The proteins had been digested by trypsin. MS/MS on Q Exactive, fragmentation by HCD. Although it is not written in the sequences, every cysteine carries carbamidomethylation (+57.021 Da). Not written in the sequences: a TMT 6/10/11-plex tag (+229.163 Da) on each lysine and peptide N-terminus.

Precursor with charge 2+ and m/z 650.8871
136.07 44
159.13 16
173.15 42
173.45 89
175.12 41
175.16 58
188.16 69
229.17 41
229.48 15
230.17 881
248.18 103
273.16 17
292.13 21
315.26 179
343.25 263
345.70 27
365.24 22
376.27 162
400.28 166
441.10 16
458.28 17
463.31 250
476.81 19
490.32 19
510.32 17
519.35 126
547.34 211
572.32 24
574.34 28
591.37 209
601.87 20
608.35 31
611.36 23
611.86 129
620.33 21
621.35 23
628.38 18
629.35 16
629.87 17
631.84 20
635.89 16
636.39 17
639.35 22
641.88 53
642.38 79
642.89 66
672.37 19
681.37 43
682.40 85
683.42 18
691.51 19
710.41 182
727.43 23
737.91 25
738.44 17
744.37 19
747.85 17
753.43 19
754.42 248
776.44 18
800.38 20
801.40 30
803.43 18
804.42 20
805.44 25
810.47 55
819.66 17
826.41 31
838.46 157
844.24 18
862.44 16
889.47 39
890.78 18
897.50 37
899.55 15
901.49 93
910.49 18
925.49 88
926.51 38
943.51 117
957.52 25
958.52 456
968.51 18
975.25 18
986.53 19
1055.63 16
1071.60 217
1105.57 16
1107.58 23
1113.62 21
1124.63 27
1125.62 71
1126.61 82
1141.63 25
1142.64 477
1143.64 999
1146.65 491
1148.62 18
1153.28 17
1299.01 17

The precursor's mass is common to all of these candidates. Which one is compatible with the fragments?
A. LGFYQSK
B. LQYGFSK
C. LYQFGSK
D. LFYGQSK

Option A. Per candidate, the matched b and y ions number 12 for A, 6 for B, 6 for C and 9 for D.

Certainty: 99%
Matched peaks: 136.07 is immonium Y, 230.17 is whole tag, 315.26 is a1, 343.25 is b1, 376.27 is y1, 400.28 is b2, 463.31 is y2, 519.35 is a3, 547.34 is b3, 574.34 is y3-NH3, 591.37 is y3, 641.88 is precursor-H2O 2+, 642.38 is precursor-H2O 2+ iso1, 710.41 is b4, 754.42 is y4, 810.47 is a5, 838.46 is b5, 897.50 is a6, 901.49 is y5, 925.49 is b6, 958.52 is y6